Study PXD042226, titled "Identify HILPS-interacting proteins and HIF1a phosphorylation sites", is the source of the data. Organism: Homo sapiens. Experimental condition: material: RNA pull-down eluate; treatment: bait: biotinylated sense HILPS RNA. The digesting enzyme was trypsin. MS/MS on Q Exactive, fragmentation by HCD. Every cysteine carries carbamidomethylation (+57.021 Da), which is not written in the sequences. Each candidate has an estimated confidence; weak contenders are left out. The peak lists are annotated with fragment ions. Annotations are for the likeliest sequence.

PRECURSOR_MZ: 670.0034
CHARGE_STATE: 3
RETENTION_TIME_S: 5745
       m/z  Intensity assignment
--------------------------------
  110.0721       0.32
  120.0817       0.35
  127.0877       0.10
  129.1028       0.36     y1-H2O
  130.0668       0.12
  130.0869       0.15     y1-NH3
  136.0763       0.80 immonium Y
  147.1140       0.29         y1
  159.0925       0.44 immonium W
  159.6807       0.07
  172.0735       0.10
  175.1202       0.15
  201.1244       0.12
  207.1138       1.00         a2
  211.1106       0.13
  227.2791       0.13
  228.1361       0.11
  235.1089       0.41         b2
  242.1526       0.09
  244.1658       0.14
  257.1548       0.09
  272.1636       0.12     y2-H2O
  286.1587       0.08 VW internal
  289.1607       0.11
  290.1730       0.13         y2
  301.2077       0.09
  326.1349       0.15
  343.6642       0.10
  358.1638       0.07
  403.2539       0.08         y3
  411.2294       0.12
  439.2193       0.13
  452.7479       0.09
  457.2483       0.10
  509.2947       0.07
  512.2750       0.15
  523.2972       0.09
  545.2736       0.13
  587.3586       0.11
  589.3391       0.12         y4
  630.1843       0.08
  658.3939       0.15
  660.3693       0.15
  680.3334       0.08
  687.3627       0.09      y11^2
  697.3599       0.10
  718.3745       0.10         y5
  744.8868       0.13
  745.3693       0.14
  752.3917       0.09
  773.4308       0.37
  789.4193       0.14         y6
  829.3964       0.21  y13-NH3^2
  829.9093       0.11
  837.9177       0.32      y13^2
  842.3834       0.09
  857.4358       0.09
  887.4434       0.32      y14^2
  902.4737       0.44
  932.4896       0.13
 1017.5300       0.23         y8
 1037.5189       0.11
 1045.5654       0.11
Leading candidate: AYVWDNNKDLAEWLE(+14.02)K
Confidence in the match: 0.90
Chemical formula: C93H134N22O28
Matched intensity: 48%
Backbone bonds with an ion: 10 of 15
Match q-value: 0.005
Taxon: Homo sapiens
Residues the ladder does not order: A1-Y2, W4-D5, N6-K8, D9-L10